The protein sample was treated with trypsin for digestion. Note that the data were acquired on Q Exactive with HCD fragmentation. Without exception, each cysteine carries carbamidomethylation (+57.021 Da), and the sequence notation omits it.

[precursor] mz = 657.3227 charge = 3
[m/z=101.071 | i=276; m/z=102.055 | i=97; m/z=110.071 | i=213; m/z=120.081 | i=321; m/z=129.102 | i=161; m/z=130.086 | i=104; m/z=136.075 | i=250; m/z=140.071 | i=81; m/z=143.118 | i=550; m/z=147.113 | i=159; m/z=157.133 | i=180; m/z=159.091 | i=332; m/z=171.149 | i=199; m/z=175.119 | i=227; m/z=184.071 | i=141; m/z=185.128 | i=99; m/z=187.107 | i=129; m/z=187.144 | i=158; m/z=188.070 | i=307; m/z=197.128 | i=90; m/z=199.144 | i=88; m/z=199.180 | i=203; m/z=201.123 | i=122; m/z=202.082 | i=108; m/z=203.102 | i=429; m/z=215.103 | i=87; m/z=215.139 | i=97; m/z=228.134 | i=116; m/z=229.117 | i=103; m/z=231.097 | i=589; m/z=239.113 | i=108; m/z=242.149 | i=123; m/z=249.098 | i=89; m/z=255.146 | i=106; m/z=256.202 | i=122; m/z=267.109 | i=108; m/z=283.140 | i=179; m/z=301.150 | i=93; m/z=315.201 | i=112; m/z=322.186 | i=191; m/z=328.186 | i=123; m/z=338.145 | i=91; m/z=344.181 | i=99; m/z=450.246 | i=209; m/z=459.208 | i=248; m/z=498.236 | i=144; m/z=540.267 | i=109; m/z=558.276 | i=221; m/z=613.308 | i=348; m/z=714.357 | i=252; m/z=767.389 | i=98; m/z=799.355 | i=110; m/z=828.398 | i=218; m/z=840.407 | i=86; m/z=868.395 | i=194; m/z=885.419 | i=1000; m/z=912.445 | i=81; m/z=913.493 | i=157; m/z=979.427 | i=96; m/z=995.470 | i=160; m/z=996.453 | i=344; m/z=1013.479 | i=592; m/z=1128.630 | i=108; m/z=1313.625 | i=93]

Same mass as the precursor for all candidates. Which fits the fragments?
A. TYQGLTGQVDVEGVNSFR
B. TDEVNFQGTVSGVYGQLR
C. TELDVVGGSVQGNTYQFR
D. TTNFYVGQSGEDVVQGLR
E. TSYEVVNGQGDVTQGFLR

Candidate C. The matched b and y ions number 2 for A, 1 for B, 12 for C, 2 for D and 1 for E.

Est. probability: 0.99
Matched peaks: 101.071 [imm. Q]; 102.055 [imm. E]; 120.081 [imm. F]; 136.075 [imm. Y]; 171.149 [int VV-CO]; 175.119 [y1]; 184.071 [int GGS-H2O]; 187.107 [int SV]; 199.144 [int VV]; 201.123 [int LD-CO]; 202.082 [int GGS]; 203.102 [a2]; 215.103 [int DV]; 228.134 [int VQ]; 229.117 [int LD]; 231.097 [b2]; 301.150 [int VGGS]; 322.186 [y2]; 328.186 [int LDV]; 344.181 [b3]; 450.246 [y3]; 459.208 [b4]; 498.236 [y8-H2O(2+)]; 540.267 [b5-H2O]; 558.276 [b5]; 613.308 [y4]; 828.398 [y6]; 840.407 [b9-H2O]; 868.395 [y7-NH3]; 885.419 [y7]; 995.470 [y8-H2O]; 996.453 [y8-NH3]; 1013.479 [y8]; 1313.625 [y12]